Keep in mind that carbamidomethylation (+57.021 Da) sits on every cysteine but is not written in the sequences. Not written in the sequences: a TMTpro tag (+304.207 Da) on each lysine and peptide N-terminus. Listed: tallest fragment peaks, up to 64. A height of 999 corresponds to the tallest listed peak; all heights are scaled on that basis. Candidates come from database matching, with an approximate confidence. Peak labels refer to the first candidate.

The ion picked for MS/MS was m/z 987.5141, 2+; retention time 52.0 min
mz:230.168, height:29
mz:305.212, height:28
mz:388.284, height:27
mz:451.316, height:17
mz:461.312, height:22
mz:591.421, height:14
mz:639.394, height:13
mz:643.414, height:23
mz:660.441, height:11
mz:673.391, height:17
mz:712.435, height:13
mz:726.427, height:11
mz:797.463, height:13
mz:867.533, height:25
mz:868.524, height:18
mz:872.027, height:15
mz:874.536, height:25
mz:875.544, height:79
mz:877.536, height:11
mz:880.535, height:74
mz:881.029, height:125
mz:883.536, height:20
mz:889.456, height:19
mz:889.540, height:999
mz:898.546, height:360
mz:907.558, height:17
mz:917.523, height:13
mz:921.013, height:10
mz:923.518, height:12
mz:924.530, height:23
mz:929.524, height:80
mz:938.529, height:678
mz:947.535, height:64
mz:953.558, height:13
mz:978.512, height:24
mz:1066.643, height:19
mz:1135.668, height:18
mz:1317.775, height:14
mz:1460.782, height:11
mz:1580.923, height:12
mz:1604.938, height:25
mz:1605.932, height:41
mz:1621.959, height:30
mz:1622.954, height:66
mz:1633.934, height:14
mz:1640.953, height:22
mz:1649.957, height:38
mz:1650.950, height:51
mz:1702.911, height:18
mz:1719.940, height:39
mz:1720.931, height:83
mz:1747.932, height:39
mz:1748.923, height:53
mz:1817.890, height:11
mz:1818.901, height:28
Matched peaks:
305.212,intact tag
451.316,y_1
461.312,b_1
639.394,y_3
643.414,b_3-98
726.427,y_4
797.463,y_5
938.529,parent-98^2
953.558,y_6
978.512,parent-18^2
1066.643,y_7
1135.668,y_8-98
Putative peptide: RLS[Phospho]S[Phospho]LRASTSK - near certain
Molecular formula: C65[13C]14H144N20[15N]4O29P2
Calculated monoisotopic mass: 1973.0357 Da
Precursor error: -11.2 ppm
Intensity explained: 25%
Bonds covered: 7 of 10
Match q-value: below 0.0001
Stretches of unproven order: L2-S4, T9-S10

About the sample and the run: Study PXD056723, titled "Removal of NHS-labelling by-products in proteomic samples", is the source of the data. The study covers Homo sapiens and Bos taurus. Conditions of this sample: strain: Expi293; material: cell line tryptic peptides; treatment: pooled quench conditions; extract: phosphopeptide enriched (Zr IMAC); pooled channels: Tris, hydroxylamine, methylamine quench. The sample was digested using trypsin. Spectra were acquired by HCD fragmentation; the instrument was Orbitrap Ascend.